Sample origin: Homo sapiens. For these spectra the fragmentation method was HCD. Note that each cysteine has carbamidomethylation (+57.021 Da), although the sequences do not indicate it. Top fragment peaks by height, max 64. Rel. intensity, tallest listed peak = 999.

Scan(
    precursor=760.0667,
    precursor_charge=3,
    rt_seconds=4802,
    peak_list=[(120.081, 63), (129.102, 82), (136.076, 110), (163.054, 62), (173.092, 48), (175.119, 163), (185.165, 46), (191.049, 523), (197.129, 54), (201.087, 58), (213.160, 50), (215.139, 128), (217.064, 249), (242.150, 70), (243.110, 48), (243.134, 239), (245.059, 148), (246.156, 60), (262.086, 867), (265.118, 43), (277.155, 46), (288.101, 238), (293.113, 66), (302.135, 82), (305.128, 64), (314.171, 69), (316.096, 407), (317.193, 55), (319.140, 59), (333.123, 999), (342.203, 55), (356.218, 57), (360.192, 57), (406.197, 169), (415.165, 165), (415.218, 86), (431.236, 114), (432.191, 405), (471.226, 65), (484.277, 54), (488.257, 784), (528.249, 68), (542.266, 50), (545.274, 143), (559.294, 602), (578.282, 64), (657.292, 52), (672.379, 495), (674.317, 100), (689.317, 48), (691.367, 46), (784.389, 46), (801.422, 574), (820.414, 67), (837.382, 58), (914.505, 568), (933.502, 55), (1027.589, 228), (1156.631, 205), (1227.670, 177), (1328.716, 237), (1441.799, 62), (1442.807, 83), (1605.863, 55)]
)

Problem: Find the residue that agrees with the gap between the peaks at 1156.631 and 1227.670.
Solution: The match is alanine (A): gap 71.039, residue mass 71.037.

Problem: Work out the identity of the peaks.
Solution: 136.076 is imm Y, 163.054 is a1, 173.092 is internal TA, 175.119 is y1, 185.165 is internal VL-CO, 191.049 is b1, 197.129 is internal LT-H2O, 201.087 is internal AE, 213.160 is internal VL, 215.139 is internal LT, 242.150 is internal AAV, 243.110 is internal AGN, 243.134 is internal LE, 246.156 is y2, 262.086 is b2, 265.118 is internal EY-CO, 277.155 is internal YL, 293.113 is internal EY, 302.135 is internal TAE, 305.128 is a3, 314.171 is internal AEI, 317.193 is y3, 333.123 is b3, 342.203 is internal VLE, 356.218 is internal EIL, 406.197 is internal LEY, 415.218 is internal LTAE, 431.236 is y4, 432.191 is b4, 471.226 is y5-NH3, 488.257 is y5, 542.266 is y6-NH3, 545.274 is b5, 559.294 is y6, 672.379 is y7, 674.317 is b6, 784.389 is y8-NH3, 801.422 is y8, 837.382 is b7, 914.505 is y9, 1027.589 is y10, 1156.631 is y11, 1227.670 is y12, 1328.716 is y13, 1441.799 is y14, 1442.807 is y14 iso1

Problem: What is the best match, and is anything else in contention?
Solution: [Carbamyl]-M[Oxidation]AAVLEYLTAEILELAGNAAR [very strong]

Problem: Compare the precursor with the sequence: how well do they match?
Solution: A theoretical m/z of 760.0631 puts the error at +4.7 ppm.

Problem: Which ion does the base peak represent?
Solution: Ion b3 is the peak at m/z 333.123: the first 3 residues (MAA), charge 1+.